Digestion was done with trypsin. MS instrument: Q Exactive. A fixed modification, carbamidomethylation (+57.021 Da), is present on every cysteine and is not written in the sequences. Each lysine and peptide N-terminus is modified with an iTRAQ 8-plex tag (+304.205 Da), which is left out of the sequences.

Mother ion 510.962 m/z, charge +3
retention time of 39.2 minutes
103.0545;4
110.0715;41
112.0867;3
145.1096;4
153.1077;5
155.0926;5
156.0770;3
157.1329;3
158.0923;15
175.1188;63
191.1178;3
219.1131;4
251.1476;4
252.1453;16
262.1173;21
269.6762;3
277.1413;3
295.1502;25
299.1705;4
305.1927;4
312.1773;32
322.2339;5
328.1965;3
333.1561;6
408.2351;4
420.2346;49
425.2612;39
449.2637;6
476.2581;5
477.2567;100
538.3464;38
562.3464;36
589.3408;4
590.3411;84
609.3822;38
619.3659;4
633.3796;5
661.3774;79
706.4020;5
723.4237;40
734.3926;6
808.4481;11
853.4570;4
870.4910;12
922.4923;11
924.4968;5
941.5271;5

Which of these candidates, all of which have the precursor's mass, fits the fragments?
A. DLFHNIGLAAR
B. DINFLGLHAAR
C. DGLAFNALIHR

Answer: C (DGLAFNALIHR). Matched b and y ions per candidate: 2 for A, 2 for B and 16 for C.

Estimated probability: 99%
Labelled peaks: y1 (175.1188); y2 (312.1773); y3 (425.2612); y4 (538.3464); y4^2 (269.6762); y5 (609.3822); y5^2 (305.1927); y6 (723.4237); y7 (870.4910); y8 (941.5271); b1 (420.2346); b2 (477.2567); b3 (590.3411); b4 (661.3774); b5 (808.4481); b6 (922.4923); y1-17 (158.0923); y2-17 (295.1502); y3-17 (408.2351); y6-17 (706.4020); y7-17 (853.4570); y8-17 (924.4968); a2 (449.2637); a3 (562.3464); int. AF-28 (191.1178); int. AF (219.1131); int. IH (251.1476); int. FN (262.1173); int. NAL (299.1705); int. AFN (333.1561); imm H (110.0715); imm R-17 (112.0867)